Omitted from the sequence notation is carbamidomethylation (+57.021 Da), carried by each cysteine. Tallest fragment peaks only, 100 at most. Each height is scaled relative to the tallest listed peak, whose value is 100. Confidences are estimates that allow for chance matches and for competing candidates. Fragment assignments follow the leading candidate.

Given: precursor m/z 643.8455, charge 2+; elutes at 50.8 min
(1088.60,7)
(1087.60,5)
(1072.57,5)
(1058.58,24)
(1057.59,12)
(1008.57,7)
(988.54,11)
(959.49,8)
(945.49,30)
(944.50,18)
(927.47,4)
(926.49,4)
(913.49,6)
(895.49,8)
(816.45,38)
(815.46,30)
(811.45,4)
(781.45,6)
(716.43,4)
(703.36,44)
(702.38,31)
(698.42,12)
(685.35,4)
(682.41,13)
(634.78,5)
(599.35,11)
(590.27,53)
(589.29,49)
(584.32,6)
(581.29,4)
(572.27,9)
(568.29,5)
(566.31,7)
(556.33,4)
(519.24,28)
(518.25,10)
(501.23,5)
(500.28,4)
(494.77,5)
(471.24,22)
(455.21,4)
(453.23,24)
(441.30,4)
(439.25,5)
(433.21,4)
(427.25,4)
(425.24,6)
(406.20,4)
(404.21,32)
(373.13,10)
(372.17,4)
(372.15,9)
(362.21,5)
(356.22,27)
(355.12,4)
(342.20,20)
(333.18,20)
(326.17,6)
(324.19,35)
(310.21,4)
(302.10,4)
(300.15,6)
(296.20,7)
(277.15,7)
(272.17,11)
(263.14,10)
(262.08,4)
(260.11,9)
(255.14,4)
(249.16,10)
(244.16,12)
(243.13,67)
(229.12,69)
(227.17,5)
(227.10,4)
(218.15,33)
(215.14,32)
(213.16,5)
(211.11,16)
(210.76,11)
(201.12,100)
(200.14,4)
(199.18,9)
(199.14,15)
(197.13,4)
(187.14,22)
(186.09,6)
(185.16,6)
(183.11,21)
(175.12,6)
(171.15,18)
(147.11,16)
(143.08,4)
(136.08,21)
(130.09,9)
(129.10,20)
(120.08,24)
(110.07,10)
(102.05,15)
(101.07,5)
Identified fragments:
y(1)	147.11
y(2)	218.15
y(3)	333.18
y(4)	404.21
y(5)	519.24
y(6)	590.27
y(7)	703.36
y(8)	816.45
y(9)	945.49
b(2)	229.12
b(3)	342.20
b(4)	471.24
b(5)	584.32
y(1)-H2O	129.10
y(1)-NH3	130.09
y(2)-H2O	200.14
y(5)-H2O	501.23
y(6)-H2O	572.27
y(7)-H2O	685.35
y(9)-H2O	927.47
b(2)-H2O	211.11
b(3)-H2O	324.19
b(4)-H2O	453.23
b(5)-H2O	566.31
a(1)	102.05
a(2)	201.12
a(5)	556.33
VL-CO internal	185.16
LI-CO internal	199.18
VL internal	213.16
LE-CO internal	215.14
LI internal	227.17
LE internal	243.13
IAN[Deamidated] internal	300.15
N[Deamidated]AD internal	302.10
LEL internal	356.22
AN[Deamidated]AD internal	373.13
ELIA internal	427.25
Ranking:
* EVLELIAN[Deamidated]ADAK | fairly high
Modifications: deamidation on N8 | Formula: C56H95N13O21 | Monoisotopic mass: 1285.6765 Da | Matched intensity: 58% | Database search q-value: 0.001 | Source protein: Prosaposin-like (LOC116298099, A0A6P8I3B0) | Precursor neutral mass: 1285.676 Da | Residues whose order the peaks leave open: E1-V2

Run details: Sampled organism(s): Actinia fragacea. The sample: extract: SDT buffer protein extract, trypsin digest. The protease used was trypsin. The experiment used Q Exactive HF as its mass spectrometer.